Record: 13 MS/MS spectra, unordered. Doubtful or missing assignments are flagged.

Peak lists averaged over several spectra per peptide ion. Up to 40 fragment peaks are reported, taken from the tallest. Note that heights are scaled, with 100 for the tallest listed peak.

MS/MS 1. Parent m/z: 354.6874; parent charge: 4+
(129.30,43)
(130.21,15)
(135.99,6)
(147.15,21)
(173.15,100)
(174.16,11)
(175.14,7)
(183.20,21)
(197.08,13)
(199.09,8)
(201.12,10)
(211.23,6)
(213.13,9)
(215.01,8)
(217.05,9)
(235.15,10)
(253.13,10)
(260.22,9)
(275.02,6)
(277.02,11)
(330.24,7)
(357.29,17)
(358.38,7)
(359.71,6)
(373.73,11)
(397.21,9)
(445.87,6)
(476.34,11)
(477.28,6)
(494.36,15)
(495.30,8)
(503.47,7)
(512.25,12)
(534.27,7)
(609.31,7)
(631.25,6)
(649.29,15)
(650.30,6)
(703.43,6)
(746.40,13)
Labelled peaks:
m/z 173.15: a2
m/z 183.20: b2-H2O
m/z 147.15: y1
m/z 357.29: y3
m/z 494.36: y4
m/z 746.40: y6
m/z 373.73: y6++
m/z 476.34: y4-H2O
m/z 201.12: b2
m/z 260.22: y2
m/z 609.31: y5
m/z 503.47: y9++
m/z 445.87: y8++
Ranked matches:
- SILPN[Deamidated]GSHDHPLK - almost certain
Matched intensity: 48%

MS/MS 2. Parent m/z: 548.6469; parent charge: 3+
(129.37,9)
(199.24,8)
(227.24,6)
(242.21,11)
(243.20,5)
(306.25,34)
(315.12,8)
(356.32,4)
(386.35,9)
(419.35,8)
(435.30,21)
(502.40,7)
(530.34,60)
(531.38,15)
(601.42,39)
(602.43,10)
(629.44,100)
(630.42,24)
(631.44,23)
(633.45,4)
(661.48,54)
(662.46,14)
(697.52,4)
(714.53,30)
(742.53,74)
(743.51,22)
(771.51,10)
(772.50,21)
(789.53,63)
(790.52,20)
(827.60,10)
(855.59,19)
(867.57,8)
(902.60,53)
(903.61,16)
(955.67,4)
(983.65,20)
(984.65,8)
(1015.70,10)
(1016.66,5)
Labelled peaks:
m/z 629.44: b6
m/z 742.53: b7
m/z 789.53: y6
m/z 530.34: b5
m/z 661.48: y5
m/z 902.60: y7
m/z 601.42: a6
m/z 306.25: y2
m/z 630.42: b6 iso1
m/z 743.51: b7 iso1
m/z 435.30: y3
m/z 772.50: y6-NH3
m/z 983.65: b9
m/z 790.52: y6 iso1
m/z 855.59: b8
m/z 903.61: y7 iso1
m/z 662.46: y5 iso1
m/z 771.51: y6-H2O
m/z 1015.70: y8
m/z 419.35: b8-H2O++
m/z 315.12: b6++
m/z 984.65: b9 iso1
m/z 502.40: a5
m/z 227.24: b2-NH3
m/z 1016.66: y8 iso1
m/z 955.67: a9
Ranked matches:
- RSTGQVLLQLLEMR - almost certain
Matched intensity: 83%; Species: Zea mays

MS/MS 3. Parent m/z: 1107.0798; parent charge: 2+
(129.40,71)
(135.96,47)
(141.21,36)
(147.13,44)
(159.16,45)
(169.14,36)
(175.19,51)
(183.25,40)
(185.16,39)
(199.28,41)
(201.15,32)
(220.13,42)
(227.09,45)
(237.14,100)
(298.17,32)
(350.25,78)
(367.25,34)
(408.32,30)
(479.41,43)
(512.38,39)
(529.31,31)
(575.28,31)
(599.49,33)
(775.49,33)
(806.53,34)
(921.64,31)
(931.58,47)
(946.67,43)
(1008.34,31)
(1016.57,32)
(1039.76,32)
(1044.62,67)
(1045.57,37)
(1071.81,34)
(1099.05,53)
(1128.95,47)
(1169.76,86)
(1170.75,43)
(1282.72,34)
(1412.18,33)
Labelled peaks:
m/z 237.14: b2
m/z 1169.76: y11
m/z 350.25: b3
m/z 1044.62: b8
m/z 135.96: Y immonium
m/z 931.58: b7
m/z 147.13: y1
m/z 479.41: b4
m/z 1170.75: y11 iso1
m/z 1045.57: b8 iso1
m/z 1282.72: y12
m/z 775.49: y7
m/z 575.28: y5
Ranked matches:
- VHIEYC[Carbamidomethyl]ELPAILSIEEAVK - almost certain
Matched intensity: 40%

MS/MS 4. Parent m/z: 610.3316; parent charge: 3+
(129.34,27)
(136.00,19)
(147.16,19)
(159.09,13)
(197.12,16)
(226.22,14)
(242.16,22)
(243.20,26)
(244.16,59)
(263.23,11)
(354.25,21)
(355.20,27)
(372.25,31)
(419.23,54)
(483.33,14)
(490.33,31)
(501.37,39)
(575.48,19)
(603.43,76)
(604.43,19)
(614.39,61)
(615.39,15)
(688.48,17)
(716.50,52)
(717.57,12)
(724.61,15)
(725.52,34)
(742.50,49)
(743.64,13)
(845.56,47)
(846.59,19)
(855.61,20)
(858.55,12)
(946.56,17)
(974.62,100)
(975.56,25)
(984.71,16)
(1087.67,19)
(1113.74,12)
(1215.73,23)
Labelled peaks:
m/z 974.62: b8
m/z 603.43: b5
m/z 614.39: y5
m/z 244.16: y2
m/z 419.23: b3
m/z 716.50: b6
m/z 742.50: y6
m/z 845.56: b7
m/z 501.37: y4
m/z 372.25: y3
m/z 490.33: b4
m/z 355.20: y3-NH3
m/z 975.56: b8 iso1
m/z 1215.73: b10
m/z 354.25: y3-H2O
m/z 855.61: y7
m/z 575.48: a5
m/z 147.16: y1
m/z 604.43: b5 iso1
m/z 1087.67: b9
m/z 846.59: b7 iso1
m/z 688.48: a6
m/z 984.71: y8
m/z 615.39: y5 iso1
m/z 226.22: y2-H2O
m/z 483.33: y4-H2O
m/z 743.64: y6 iso1
m/z 1113.74: y9
m/z 717.57: b6 iso1
Ranked matches:
- RFN[Deamidated]AILEELQIEQPK - almost certain
Matched intensity: 81%

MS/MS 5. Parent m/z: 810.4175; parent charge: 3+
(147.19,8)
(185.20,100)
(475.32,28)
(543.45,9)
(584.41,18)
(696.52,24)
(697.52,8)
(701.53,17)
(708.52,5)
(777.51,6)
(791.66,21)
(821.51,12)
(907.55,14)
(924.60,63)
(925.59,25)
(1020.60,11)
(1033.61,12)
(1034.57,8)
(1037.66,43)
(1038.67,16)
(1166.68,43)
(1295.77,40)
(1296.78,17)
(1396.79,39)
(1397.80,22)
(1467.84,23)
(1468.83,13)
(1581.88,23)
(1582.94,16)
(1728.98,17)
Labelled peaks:
m/z 185.20: a2
m/z 924.60: y8
m/z 1037.66: y9
m/z 1166.68: y10
m/z 1295.77: y11
m/z 1396.79: y12
m/z 475.32: b4
m/z 925.59: y8 iso1
m/z 696.52: y6
m/z 1467.84: y13
m/z 1581.88: y14
m/z 1397.80: y12 iso1
m/z 791.66: y14++
m/z 1296.78: y11 iso1
m/z 1728.98: y15
m/z 701.53: b6
m/z 1038.67: y9 iso1
m/z 1582.94: y14 iso1
m/z 907.55: y8-NH3
m/z 1468.83: y13 iso1
m/z 1033.61: b9
m/z 1020.60: y9-NH3
m/z 147.19: y1
m/z 697.52: y6 iso1
m/z 1034.57: b9 iso1
m/z 777.51: y20+++
Ranked matches:
- VIDM[Oxidation]LLFNATEELNNIVEHAK - almost certain
Matched intensity: 94%

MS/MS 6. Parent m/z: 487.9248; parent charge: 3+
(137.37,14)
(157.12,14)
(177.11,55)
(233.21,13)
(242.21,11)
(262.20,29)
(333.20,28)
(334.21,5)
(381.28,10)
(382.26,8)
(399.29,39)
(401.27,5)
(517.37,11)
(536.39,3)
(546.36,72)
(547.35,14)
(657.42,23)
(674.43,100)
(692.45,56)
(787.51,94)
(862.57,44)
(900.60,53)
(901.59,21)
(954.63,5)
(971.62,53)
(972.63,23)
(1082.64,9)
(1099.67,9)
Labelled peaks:
m/z 674.43: y5
m/z 787.51: y6
m/z 546.36: y4
m/z 900.60: y7
m/z 971.62: y8
m/z 399.29: y3
m/z 262.20: y2
m/z 657.42: y5-NH3 or b7-H2O
m/z 972.63: y8 iso1
m/z 901.59: y7 iso1
m/z 157.12: y1-H2O
m/z 547.35: y4 iso1
m/z 381.28: y3-H2O
m/z 1082.64: y9-NH3
m/z 1099.67: y9
m/z 954.63: y8-NH3
Ranked matches:
- SAGFQALIQFHSR - almost certain
Matched intensity: 69%

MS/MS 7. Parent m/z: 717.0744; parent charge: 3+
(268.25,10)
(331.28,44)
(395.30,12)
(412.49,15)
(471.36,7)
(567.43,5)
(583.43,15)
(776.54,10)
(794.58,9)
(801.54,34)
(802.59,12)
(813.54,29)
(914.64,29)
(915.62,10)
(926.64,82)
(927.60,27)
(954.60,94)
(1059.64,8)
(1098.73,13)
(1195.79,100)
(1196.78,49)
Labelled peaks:
m/z 1195.79: y12
m/z 954.60: b9
m/z 926.64: a9
m/z 1196.78: y12 iso1
m/z 331.28: y3
m/z 801.54: y8
m/z 813.54: a8
m/z 914.64: y9
m/z 412.49: b8-H2O++
m/z 583.43: b5
m/z 1098.73: y11
m/z 802.59: y8 iso1
m/z 915.62: y9 iso1
m/z 268.25: b2-NH3
Ranked matches:
- RQIANSNGIPALINATIAPSK - highly likely
Matched intensity: 87%

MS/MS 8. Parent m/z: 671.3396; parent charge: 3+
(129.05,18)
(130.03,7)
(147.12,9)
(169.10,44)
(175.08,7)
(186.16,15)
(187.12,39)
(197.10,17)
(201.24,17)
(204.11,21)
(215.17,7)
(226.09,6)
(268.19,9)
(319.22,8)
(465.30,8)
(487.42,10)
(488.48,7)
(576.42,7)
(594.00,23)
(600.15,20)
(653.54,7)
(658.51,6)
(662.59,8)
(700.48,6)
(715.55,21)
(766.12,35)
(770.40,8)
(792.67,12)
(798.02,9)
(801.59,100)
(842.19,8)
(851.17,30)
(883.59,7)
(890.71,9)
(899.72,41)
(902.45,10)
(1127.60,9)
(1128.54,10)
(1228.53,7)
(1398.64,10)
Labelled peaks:
m/z 801.59: y15++
m/z 899.72: y17++
m/z 187.12: a2
m/z 766.12: y14++
m/z 851.17: y16++
m/z 594.00: y11++
m/z 204.11: y2
m/z 715.55: y13++
m/z 600.15: y17+++
m/z 129.05: y1-H2O
m/z 197.10: b2-H2O
m/z 186.16: y2-H2O
m/z 792.67: y15-H2O++
m/z 902.45: y9
m/z 890.71: y17-H2O++
m/z 147.12: y1
m/z 319.22: y3
m/z 465.30: b5-NH3
m/z 842.19: y16-H2O++
m/z 215.17: b2
m/z 576.42: y6
m/z 658.51: y12++
Ranked matches:
- TLPVATNEQRPQTGAEDGK - almost certain
Matched intensity: 71%

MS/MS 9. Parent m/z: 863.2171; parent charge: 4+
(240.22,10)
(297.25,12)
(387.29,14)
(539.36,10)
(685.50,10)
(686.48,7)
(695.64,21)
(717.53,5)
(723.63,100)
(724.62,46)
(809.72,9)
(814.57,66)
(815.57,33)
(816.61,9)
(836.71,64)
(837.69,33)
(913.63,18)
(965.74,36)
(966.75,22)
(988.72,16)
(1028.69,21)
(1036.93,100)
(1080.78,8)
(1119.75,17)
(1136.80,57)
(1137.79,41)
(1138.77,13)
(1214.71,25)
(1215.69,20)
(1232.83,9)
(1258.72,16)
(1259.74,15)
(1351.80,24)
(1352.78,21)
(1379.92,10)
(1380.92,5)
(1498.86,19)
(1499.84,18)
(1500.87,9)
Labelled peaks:
m/z 1036.93: y17++
m/z 723.63: b6
m/z 814.57: y7
m/z 836.71: b7
m/z 1136.80: b10
m/z 724.62: b6 iso1
m/z 1137.79: b10 iso1
m/z 965.74: b8
m/z 815.57: y7 iso1
m/z 837.69: b7 iso1
m/z 1214.71: y10
m/z 1351.80: y11
m/z 966.75: b8 iso1
m/z 695.64: a6
m/z 1028.69: y9
m/z 1352.78: y11 iso1
m/z 1215.69: y10 iso1
m/z 1498.86: y12
m/z 1499.84: y12 iso1
m/z 913.63: y8
m/z 1119.75: b10-NH3
m/z 387.29: y3-H2O
m/z 1232.83: b11-NH3
m/z 717.53: y6
Ranked matches:
- RLINLLLENGIEPYVTIFHWDVPQALEEK - highly likely
Matched intensity: 84%; Species: Zea mays

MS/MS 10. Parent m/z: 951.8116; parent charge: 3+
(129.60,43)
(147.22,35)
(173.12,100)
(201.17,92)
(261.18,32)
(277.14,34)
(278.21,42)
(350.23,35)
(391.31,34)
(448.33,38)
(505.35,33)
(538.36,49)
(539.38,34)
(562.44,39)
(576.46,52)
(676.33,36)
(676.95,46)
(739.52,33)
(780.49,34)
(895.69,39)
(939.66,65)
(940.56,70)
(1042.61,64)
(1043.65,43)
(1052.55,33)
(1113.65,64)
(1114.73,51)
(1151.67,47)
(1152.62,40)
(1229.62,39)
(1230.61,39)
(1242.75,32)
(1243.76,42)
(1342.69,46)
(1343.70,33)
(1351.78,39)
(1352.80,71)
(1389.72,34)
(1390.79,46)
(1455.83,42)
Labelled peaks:
m/z 173.12: a2
m/z 201.17: b2
m/z 939.66: b8
m/z 1113.65: y9
m/z 1042.61: y8
m/z 1114.73: y9 iso1
m/z 538.36: y4
m/z 1043.65: y8 iso1
m/z 278.21: y2
m/z 562.44: b10++
m/z 1351.78: b12
m/z 895.69: y7
m/z 448.33: y7++
m/z 676.33: b12++
m/z 147.22: y1
m/z 780.49: y6
m/z 1389.72: y11
m/z 391.31: y3
m/z 1242.75: y10
Ranked matches:
- TVVC[Carbamidomethyl]TIHQPSIDIFEAFDELFLMK - almost certain
Matched intensity: 51%

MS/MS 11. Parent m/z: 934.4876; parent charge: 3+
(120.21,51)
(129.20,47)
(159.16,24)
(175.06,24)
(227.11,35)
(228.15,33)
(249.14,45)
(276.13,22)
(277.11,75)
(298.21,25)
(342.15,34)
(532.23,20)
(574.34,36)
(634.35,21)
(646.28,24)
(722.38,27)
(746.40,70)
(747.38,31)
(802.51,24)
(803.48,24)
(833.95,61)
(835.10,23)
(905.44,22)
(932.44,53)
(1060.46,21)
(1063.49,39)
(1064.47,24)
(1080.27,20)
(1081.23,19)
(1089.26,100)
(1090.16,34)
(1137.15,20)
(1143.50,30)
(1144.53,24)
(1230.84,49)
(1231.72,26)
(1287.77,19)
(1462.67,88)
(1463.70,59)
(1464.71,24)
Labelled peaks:
m/z 1089.26: y20++
m/z 120.21: F immonium
m/z 1230.84: y22++
m/z 342.15: b3
m/z 722.38: b6
m/z 175.06: y1
m/z 159.16: W immonium
m/z 276.13: y2
m/z 1060.46: y9
m/z 1080.27: y20-H2O++
m/z 1287.77: y23++
Ranked matches:
- VKNPWPNVDAHSGLLLNHFGLSETR - highly likely
Matched intensity: 27%

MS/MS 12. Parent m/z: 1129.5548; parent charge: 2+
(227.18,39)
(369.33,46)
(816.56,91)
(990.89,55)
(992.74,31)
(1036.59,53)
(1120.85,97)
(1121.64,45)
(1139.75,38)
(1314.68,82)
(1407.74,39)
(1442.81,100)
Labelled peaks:
m/z 1442.81: b14
m/z 1120.85: parent-H2O++
m/z 816.56: y7
m/z 1314.68: b13
m/z 1036.59: b11
m/z 1407.74: y12
Ranked matches:
- RGPSGPDAIGQMFQGPELWSK - about even

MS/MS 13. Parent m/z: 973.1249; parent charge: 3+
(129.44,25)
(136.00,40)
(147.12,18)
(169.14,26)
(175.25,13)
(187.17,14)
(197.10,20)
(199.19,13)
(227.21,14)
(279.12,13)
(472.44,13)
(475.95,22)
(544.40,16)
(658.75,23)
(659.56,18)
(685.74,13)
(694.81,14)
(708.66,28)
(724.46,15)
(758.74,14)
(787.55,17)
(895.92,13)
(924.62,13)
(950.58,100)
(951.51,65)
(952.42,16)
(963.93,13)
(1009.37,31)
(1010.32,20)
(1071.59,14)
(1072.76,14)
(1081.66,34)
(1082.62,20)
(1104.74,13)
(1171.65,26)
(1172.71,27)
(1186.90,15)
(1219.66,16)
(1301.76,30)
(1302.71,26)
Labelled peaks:
m/z 950.58: y8
m/z 951.51: y8 iso1
m/z 136.00: Y immonium
m/z 1081.66: y9
m/z 1301.76: y11 or b12
m/z 169.14: a2
m/z 475.95: y8++
m/z 197.10: b2
m/z 1082.62: y9 iso1
m/z 147.12: y1
m/z 544.40: y5-NH3
m/z 724.46: y6
m/z 1186.90: b11 or y21-H2O++
m/z 1071.59: b10
m/z 472.44: y4-H2O
Ranked matches:
- VPPPHLSPFVDN[Deamidated]DAEGYMPEYAETIK - highly likely
Matched intensity: 50%

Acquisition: The biological source of the sample is Zea mays. Dissociation method: HCD. Fragments were measured at unit resolution, so match them within 0.5 m/z.